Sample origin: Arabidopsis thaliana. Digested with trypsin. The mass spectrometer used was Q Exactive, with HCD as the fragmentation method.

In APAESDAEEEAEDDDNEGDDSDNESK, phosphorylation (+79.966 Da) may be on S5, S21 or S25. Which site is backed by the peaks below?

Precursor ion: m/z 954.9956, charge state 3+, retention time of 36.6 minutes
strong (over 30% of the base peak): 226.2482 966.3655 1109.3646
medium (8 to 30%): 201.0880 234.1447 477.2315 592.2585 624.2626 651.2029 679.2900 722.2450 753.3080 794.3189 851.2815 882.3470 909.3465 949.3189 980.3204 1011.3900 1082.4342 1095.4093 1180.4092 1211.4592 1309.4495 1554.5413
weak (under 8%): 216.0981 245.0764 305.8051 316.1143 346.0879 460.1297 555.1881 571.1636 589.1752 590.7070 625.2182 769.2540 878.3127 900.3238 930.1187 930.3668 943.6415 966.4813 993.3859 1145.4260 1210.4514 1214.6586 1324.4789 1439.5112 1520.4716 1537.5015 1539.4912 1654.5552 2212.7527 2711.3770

The position is S5, as in APAES[Phospho]DAEEEAEDDDNEGDDSDNESK. The evidence from b8 at 851.2815, y9 at 966.3655 and b10 at 1109.3646 fits S5 and not S21. Supporting ion data: b8 at 851.2815, y9 at 966.3655 and b10 at 1109.3646. Fit: S5, not S25.

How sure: fairly confident, 90%
Competing matches: PAAES[Phospho]DAEEEAEDDDNEGDDSDNESK | doubtful, 5%
Ion assignments under the best match:
201.09 → AE internal
234.14 → y2
245.08 → ED internal
316.11 → DAE internal
346.09 → DDD internal
460.13 → DDDN internal
477.23 → y4
592.26 → y5
624.26 → b7-H3PO4
651.20 → b6
679.29 → y6
722.25 → b7
753.31 → b8-H3PO4
769.25 → y14-NH3^2
794.32 → y7
851.28 → b8
882.35 → b9-H3PO4
909.35 → y8
949.32 → precursor-NH3^3
966.37 → y9
980.32 → b9
1011.39 → b10-H3PO4
1082.43 → b11-H3PO4
1095.41 → y10
1109.36 → b10
1180.41 → b11
1211.46 → b12-H3PO4
1309.45 → b12
1324.48 → y12
1439.51 → y13
1537.50 → y14-NH3
1539.49 → b14
1554.54 → y14
2212.75 → y20